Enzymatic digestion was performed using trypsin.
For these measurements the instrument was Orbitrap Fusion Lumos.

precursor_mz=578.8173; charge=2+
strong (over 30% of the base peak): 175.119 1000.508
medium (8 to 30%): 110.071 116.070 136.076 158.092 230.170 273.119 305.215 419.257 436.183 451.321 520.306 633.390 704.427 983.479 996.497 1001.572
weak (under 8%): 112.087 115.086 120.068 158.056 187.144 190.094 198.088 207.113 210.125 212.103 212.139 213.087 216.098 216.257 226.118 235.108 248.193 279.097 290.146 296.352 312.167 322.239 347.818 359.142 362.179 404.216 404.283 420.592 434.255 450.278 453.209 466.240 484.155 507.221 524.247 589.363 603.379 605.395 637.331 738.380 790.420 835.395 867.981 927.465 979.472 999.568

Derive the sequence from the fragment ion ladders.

The precursor ion (m/z 578.8173, charge 2+) has a neutral mass of 1155.620 Da.

Reading from the C-terminal end, the y series starts at water plus a proton (19.018):
y1 175.119: +156.101 = R
y2 290.146: +115.027 = D
y3 453.209: +163.063 = Y
y4 524.247: +71.038 = A
y5 637.331: +113.084 = L/I
y6 738.380: +101.049 = T
Between the last y ion and the whole peptide (MH+): 418.25 = N with the terminal +304.21

The b series is read from the N-terminus and starts from a proton (1.007):
b1 419.257: +418.250 = N with the terminal +304.21
b2 520.306: +101.049 = T
b3 633.390: +113.084 = L/I
b4 704.427: +71.037 = A
Spacing between the final b ion and MH+ minus water: 434.19 = an unassigned stretch

It matches [TMTpro]-NTIAYDR, which is 1155.621 Da by calculation. Note that the steps do not separate L from I.

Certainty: 99%
Fragment assignments:
mz,ion
112.087,R-NH3 immonium
136.076,Y immonium
158.092,y1-NH3
175.119,y1
207.113,internal-AY-CO
235.108,internal-AY
273.119,y2-NH3
279.097,internal-YD
290.146,y2
305.215,cleaved tag
419.257,b1
436.183,y3-NH3
453.209,y3
507.221,y4-NH3
520.306,b2
524.247,y4
605.395,a3
633.390,b3
637.331,y5
704.427,b4
738.380,y6